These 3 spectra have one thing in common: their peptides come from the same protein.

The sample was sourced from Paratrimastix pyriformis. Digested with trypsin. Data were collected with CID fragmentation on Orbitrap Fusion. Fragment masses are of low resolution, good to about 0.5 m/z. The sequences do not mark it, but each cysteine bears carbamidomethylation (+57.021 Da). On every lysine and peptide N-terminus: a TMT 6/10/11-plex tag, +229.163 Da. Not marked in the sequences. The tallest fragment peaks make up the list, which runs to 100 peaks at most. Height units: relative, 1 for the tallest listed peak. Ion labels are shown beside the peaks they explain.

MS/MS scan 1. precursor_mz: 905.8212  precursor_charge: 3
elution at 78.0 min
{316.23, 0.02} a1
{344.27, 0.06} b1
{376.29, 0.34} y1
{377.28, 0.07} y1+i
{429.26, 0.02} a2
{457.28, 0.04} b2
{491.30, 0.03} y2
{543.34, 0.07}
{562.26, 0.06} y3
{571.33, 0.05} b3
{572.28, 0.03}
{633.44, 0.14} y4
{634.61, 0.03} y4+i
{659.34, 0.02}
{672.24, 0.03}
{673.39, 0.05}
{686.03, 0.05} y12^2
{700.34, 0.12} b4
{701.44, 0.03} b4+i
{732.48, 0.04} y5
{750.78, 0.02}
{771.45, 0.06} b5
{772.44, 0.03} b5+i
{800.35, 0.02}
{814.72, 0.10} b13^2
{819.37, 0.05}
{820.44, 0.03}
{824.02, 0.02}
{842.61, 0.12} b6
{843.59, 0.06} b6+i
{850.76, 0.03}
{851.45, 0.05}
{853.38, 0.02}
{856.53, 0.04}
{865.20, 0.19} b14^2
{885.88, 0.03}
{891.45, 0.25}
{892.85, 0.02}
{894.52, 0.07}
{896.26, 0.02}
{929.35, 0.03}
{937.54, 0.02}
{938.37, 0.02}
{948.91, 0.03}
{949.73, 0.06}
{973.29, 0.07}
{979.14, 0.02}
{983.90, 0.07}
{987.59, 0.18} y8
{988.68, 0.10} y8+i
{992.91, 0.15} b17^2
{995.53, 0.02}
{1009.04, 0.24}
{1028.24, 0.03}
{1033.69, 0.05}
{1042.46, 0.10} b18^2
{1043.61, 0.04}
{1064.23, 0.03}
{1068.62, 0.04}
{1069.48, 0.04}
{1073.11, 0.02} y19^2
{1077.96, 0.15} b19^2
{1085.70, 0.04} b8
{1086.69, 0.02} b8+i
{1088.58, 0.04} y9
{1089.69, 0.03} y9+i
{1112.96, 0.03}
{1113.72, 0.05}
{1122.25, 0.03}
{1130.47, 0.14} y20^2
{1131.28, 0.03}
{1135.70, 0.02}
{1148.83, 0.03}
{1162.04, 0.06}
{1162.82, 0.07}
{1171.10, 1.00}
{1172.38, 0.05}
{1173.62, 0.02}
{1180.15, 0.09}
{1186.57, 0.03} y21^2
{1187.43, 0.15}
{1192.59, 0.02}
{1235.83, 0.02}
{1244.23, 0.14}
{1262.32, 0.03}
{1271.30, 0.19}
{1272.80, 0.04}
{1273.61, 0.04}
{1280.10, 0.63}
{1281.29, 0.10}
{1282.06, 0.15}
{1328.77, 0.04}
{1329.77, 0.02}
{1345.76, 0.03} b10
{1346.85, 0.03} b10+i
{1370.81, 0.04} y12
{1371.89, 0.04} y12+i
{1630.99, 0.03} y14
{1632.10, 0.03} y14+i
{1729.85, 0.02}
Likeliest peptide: NLNEAASRPYPGQTPASVAADK - 0.99

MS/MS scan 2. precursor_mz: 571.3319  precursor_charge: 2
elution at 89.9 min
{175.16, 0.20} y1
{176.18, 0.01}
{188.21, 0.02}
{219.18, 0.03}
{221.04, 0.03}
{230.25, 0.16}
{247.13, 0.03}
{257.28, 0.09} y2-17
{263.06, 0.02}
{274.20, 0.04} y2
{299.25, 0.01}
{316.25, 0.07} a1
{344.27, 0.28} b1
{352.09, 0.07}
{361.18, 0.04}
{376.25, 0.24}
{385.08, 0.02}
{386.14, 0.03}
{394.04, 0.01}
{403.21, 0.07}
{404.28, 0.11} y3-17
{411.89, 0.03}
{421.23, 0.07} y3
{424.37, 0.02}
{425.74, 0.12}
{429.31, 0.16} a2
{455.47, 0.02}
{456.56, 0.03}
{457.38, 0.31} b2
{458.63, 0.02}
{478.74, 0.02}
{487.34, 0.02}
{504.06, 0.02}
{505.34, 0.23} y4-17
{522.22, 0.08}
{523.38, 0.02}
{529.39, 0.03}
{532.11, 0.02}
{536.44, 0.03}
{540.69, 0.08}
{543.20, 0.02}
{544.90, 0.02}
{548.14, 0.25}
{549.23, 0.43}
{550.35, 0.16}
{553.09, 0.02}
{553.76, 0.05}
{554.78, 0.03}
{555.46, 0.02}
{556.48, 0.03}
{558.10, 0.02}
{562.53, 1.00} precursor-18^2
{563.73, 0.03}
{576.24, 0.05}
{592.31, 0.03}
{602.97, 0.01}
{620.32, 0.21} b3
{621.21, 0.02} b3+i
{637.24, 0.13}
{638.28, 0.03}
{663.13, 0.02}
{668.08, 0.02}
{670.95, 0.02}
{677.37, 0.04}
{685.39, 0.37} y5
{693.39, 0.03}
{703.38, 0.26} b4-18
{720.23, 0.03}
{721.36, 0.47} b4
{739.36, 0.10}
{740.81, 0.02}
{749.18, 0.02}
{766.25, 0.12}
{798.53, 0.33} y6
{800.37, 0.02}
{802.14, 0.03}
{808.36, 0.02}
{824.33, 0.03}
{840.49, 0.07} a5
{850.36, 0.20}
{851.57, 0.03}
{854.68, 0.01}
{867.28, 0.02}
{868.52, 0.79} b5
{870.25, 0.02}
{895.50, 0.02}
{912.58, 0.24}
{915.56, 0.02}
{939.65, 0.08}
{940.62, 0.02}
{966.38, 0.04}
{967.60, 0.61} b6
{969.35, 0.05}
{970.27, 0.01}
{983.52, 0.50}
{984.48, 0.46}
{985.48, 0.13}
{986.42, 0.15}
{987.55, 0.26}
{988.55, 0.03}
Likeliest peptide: NIYTFVR - 0.99

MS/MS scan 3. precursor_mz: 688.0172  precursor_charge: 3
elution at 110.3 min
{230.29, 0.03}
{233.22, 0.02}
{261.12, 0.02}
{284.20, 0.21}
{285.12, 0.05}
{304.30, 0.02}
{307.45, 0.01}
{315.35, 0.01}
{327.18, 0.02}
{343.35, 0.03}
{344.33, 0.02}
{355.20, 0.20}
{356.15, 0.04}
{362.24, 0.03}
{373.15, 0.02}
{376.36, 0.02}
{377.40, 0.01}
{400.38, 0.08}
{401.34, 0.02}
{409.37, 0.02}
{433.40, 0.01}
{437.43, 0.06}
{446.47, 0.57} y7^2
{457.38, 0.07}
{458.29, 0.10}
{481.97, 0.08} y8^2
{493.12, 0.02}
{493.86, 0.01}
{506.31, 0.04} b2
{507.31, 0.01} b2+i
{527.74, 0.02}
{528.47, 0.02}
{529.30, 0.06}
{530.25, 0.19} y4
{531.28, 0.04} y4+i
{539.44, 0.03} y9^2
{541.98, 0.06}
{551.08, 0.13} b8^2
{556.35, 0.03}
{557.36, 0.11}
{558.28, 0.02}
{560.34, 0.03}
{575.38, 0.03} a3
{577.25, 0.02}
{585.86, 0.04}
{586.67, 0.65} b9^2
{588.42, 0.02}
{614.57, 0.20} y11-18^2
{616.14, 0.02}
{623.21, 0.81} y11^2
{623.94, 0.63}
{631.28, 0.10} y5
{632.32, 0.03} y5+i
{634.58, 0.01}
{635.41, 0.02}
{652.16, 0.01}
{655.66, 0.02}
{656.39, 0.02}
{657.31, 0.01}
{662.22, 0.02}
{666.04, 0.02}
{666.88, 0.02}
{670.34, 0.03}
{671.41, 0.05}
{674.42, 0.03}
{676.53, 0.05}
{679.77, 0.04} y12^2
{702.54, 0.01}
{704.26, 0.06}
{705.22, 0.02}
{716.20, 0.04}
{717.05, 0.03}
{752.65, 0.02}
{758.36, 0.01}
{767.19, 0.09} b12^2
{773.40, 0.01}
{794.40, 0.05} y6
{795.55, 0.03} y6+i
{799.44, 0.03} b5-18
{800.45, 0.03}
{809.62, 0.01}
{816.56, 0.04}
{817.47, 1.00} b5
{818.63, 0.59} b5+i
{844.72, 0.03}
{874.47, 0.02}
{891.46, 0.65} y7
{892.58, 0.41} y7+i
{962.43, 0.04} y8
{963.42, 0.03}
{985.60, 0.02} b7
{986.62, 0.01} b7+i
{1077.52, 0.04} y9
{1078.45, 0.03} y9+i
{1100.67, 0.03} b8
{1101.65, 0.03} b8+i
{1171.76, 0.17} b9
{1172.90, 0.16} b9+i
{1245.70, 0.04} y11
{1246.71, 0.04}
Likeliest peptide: FEPTIPADAPYTPEER - 0.99

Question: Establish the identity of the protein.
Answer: Phytoene dehydrogenase (PAPYR_5236, A0ABQ8UIA1).

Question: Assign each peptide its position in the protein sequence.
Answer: FEPTIPADAPYTPEER (91-106), NLNEAASRPYPGQTPASVAADK (125-146), NIYTFVR (186-192).

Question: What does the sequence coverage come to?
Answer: Coverage by residue: 45 of 662 (7%).